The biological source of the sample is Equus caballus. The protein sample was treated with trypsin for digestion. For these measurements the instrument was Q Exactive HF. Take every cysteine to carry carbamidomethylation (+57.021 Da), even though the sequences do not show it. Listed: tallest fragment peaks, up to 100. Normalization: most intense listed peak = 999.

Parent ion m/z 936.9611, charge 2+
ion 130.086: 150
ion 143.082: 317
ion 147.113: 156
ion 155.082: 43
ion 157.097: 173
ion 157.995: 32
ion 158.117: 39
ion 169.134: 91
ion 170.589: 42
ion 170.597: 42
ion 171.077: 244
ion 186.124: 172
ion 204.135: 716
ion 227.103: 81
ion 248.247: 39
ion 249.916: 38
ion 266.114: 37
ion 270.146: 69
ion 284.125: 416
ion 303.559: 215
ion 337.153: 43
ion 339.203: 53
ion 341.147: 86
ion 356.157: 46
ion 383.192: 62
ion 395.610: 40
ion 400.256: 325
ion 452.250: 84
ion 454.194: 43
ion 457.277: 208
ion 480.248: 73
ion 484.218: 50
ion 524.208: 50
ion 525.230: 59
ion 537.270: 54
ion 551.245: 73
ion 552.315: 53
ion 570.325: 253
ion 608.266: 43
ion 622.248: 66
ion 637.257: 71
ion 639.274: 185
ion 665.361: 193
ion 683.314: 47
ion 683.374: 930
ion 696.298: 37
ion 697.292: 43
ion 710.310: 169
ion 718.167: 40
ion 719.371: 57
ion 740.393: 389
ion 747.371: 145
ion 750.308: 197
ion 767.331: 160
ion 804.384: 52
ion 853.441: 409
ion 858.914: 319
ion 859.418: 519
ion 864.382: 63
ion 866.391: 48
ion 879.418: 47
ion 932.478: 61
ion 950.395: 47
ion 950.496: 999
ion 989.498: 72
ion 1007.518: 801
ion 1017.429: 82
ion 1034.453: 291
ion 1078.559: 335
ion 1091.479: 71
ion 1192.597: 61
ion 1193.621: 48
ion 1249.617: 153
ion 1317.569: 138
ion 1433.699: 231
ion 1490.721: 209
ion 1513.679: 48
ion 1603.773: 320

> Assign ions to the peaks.
950.496 y10, 683.374 y7, 1007.518 y11, 204.135 y2, 859.418 y19++ 13C, 284.125 int(GP[Oxidation]P[Oxidation]), 853.441 y9, 740.393 y8, 1078.559 y12, 400.256 y4, 1603.773 y18, 858.914 y19++, 143.082 int(GP[Oxidation]-CO), 570.325 y6, 171.077 int(GP[Oxidation]), 1433.699 y16, 1490.721 y17, 457.277 y5, 157.097 b2, 186.124 y2-H2O, 147.113 y1, 1249.617 y14, 130.086 y1-NH3, 341.147 int(GP[Oxidation]P[Oxidation]G), 227.103 int(P[Oxidation]P[Oxidation]), 551.245 int(PP[Oxidation]GP[Oxidation]P[Oxidation]G), 480.248 int(P[Oxidation]P[Oxidation]GPV), 270.146 b3, 383.192 b4, 1192.597 y13, 525.230 int(P[Oxidation]P[Oxidation]GPSG), 537.270 b6, 484.218 int(PSGNAG), 356.157 int(PSGN), 454.194 int(P[Oxidation]GP[Oxidation]P[Oxidation]G), 155.082 int(GP)

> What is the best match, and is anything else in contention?
  VGP[Oxidation]P[Oxidation]GPSGNAGPP[Oxidation]GP[Oxidation]P[Oxidation]GPVGK: 90%